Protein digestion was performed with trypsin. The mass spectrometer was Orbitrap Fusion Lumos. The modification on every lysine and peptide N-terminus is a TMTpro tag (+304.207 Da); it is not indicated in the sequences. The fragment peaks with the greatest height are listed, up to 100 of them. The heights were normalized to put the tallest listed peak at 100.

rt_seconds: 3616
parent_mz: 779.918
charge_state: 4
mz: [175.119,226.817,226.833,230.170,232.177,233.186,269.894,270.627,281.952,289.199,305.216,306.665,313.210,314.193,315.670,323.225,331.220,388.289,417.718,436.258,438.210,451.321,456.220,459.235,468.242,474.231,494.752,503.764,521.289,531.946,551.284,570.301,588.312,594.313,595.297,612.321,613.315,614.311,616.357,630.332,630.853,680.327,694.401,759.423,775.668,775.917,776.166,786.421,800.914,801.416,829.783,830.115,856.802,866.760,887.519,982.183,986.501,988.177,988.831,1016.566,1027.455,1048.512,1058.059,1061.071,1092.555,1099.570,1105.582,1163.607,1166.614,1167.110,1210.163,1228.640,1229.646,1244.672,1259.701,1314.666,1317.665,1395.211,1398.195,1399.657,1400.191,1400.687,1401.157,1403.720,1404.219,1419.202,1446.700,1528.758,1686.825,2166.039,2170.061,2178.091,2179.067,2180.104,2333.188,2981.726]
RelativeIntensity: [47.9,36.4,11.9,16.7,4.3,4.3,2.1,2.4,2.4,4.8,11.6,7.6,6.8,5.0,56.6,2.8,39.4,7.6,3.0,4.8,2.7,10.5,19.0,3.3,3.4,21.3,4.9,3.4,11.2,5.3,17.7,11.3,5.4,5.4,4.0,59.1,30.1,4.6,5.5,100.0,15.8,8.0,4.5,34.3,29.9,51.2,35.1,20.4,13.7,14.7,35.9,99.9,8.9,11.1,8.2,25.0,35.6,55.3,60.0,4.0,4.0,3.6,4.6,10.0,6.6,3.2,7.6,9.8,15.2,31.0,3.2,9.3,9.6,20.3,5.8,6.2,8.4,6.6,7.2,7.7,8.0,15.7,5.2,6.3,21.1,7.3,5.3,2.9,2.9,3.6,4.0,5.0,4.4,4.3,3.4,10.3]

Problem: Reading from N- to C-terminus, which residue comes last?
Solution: It is arginine (R).

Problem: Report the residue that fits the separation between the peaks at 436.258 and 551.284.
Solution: Spacing 115.026 -> aspartate (D), residue mass 115.027.

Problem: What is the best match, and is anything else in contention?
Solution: MDEFKPEDELKPDPSDRR (confidence 99%)

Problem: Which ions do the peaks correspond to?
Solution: {"y1": 175.119, "tag ion": 305.216, "y5-18^2": 306.665, "y2-18": 313.210, "y2-17": 314.193, "y5^2": 315.670, "y2": 331.220, "b1": 436.258, "int(PSDR)": 456.220, "b2": 551.284, "y5-18": 612.321, "y5": 630.332, "b3": 680.327, "y9^2": 694.401, "precursor-17^4": 775.668, "precursor-17^4 M+1": 775.917, "precursor-17^4 M+2": 776.166, "b8^2": 800.914, "b8^2 M+1": 801.416, "b13^3": 829.783, "b13^3 M+1": 830.115, "int(PEDELK)": 1016.566, "y15-18^2": 1210.163, "b5": 1259.701}

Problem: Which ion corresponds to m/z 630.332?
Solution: m/z 630.332 is due to y5, that is, the last 5 residues (PSDRR), charge 1+.

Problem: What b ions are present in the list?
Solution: b1, b2, b3, b5, b8 and b13.

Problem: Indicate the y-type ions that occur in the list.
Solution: y1, y2, y5 and y9.

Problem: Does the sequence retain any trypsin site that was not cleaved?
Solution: Count: 1. Location: after R17.